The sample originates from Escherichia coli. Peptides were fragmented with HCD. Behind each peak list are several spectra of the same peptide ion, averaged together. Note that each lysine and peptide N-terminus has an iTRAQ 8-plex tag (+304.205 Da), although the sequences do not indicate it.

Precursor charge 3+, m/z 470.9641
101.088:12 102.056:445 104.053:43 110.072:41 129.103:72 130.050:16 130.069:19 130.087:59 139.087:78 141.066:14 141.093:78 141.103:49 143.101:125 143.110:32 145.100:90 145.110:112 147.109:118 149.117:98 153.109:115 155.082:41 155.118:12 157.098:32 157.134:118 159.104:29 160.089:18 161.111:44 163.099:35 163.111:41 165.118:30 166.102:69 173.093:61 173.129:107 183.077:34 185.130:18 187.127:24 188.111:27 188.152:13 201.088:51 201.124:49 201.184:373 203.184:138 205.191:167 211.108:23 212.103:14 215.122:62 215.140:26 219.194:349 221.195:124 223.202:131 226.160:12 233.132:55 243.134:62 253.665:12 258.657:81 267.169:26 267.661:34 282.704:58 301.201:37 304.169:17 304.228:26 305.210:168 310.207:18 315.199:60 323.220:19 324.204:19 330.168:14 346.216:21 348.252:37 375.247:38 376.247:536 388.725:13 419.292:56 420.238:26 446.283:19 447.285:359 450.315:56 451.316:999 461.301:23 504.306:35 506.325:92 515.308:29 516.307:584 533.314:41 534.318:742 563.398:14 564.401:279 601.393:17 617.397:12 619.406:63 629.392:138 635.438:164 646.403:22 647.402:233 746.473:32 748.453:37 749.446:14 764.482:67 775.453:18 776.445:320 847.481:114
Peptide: AASIEALK
Conf.: 0.99
Mods: only the fixed ones; Elemental formula: C49[13C]14H111N15[15N]2O18; Calculated mass: 1409.8703 Da; Explained intensity: 62%; Stretches of unproven order: none
Peak annotations: 102.056 imm. E | 157.134 int. AL-CO | 173.093 int. EA-CO | 173.129 int. SI-CO | 183.077 int. EA-H2O | 185.130 int. AL | 201.088 int. EA | 201.124 int. SI | 215.140 int. IE-CO | 226.160 y(1)²⁺ | 243.134 int. IE | 282.704 y(2)²⁺ | 305.210 intact tag | 330.168 int. SIE | 348.252 a(1) | 376.247 b(1) | 419.292 a(2) | 447.285 b(2) | 451.316 y(1) | 506.325 a(3) | 516.307 b(3)-H2O | 534.318 b(3) | 564.401 y(2) | 619.406 a(4) | 629.392 b(4)-H2O | 635.438 y(3) | 647.402 b(4) | 746.473 y(4)-H2O | 748.453 a(5) | 749.446 a(5) 13C | 764.482 y(4) | 776.445 b(5) | 847.481 b(6)